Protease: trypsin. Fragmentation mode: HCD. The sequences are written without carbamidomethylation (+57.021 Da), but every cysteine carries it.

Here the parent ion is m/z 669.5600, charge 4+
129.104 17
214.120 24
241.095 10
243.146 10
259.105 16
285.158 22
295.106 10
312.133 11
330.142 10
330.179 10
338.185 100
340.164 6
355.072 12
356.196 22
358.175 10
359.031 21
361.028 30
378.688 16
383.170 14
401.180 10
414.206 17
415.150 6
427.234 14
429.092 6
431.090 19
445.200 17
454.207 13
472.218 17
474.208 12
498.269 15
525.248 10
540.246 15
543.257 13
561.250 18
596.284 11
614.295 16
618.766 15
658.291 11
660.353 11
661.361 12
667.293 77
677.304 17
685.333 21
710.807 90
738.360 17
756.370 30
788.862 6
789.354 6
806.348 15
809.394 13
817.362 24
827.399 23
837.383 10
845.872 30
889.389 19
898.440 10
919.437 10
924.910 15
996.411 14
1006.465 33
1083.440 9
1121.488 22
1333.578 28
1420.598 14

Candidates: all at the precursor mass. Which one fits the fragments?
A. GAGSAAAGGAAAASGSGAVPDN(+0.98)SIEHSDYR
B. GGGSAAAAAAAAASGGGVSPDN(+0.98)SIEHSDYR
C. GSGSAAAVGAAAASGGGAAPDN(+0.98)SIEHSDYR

B
The b and y ions that match come to 13 for A, 30 for B and 12 for C.

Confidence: strong, 90%
Peak identities:
- 338.185: y2
- 540.246: y4
- 677.304: y5
- 806.348: y6
- 919.437: y7
- 1006.465: y8
- 1121.488: y9
- 561.250: y9^2+
- 618.766: y10^2+
- 1333.578: y11
- 667.293: y11^2+
- 445.200: y11^3+
- 1420.598: y12
- 710.807: y12^2+
- 474.208: y12^3+
- 788.862: y14^2+
- 817.362: y15^2+
- 845.872: y16^2+
- 889.389: y17^2+
- 924.910: y18^2+
- 259.105: b4
- 330.142: b5
- 401.180: b6
- 472.218: b7
- 543.257: b8
- 614.295: b9
- 685.333: b10
- 756.370: b11
- 827.399: b12
- 898.440: b13
- 658.291: y11-18^2+
- 241.095: b4-18
- 312.133: b5-18
- 383.170: b6-18
- 454.207: b7-18
- 525.248: b8-18
- 596.284: b9-18
- 738.360: b11-18
- 809.394: b12-18
- 214.120: internal-AAA
- 285.158: internal-AAAA
- 415.150: internal-SPDN(+0.98)